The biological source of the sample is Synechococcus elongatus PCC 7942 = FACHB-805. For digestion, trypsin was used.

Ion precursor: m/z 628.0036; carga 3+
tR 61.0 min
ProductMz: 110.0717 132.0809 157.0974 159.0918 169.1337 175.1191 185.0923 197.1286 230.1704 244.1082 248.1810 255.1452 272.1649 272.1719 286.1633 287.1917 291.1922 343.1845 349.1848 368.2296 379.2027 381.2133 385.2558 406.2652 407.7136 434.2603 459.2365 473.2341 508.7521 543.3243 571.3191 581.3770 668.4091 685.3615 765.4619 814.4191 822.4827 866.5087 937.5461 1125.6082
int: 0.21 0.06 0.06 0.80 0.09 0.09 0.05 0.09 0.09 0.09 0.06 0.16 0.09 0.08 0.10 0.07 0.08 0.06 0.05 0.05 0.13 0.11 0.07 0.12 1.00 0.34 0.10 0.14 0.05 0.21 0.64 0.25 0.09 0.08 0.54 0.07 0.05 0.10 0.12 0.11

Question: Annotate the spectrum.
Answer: b5(2+) 407.7136 | imm. W 159.0918 | b3 571.3191 | y7 765.4619 | b2 434.2603 | y5 581.3770 | a3 543.3243 | imm. H 110.0717 | y2-NH3 255.1452 | b6(2+) 473.2341 | b4(2+) 379.2027 | a2 406.2652 | y9 937.5461 | int. PSPV 381.2133 | y11 1125.6082 | b3(2+) 286.1633 | y8 866.5087 | int. WG 244.1082 | int. PV 197.1286 | y1 175.1191 | y6 668.4091 | int. PV-CO 169.1337 | intact tag 230.1704 | y5(2+) 291.1922 | y2 272.1719 | b5 814.4191 | y3 385.2558 | b1 287.1917 | int. PS-CO 157.0974 | b7(2+) 508.7521 | y3-NH3 368.2296 | int. PS 185.0923

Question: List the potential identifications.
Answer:
- (+229.16)-GFHWGMATPSPVLPR (0.99)

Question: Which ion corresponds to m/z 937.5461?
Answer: The ion observed at m/z 937.5461 is y9. It represents the last 9 residues (ATPSPVLPR), charge 1+.

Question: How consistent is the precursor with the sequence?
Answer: The computed m/z is 628.0047; the error is therefore -1.7 ppm.

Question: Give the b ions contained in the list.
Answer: b1, b2, b3, b4, b5, b6 and b7.